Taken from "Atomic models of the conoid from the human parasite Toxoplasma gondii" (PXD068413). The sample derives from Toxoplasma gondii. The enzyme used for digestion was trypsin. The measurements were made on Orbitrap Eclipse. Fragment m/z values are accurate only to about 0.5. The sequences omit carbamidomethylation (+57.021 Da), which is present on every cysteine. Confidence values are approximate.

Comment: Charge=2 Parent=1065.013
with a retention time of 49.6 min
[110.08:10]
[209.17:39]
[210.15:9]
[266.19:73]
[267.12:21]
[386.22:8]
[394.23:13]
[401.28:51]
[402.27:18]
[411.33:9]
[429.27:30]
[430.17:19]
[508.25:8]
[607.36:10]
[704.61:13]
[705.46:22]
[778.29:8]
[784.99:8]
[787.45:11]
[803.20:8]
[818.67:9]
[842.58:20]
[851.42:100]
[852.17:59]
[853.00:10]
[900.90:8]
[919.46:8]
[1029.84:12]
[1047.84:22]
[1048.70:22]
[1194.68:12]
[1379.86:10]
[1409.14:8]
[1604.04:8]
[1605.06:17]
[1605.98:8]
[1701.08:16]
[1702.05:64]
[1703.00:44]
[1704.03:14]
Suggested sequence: AHGYPPQNAFQTLGSHEFK - 0.90
Calculated monoisotopic mass: 2128.0126 Da; Intensity explained: 44%; Bond coverage: 5 of 18; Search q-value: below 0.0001; Protein match: Rhoptry kinase family protein ROP40 (Incomplete catalytic triad) (ROP40, S8G8N6); Location: 487-505; Neutral mass: 2128.011 Da; Stretches of unproven order: P6-K19
Ion assignments:
1604.04  y14
1701.08  y15
851.42  y15^2
1029.84  y18^2
209.17  b2
266.19  b3
429.27  b4
411.33  b4-18
508.25  b5-18
919.46  b9-17
1194.68  b11-17
401.28  a4
110.08  immonium H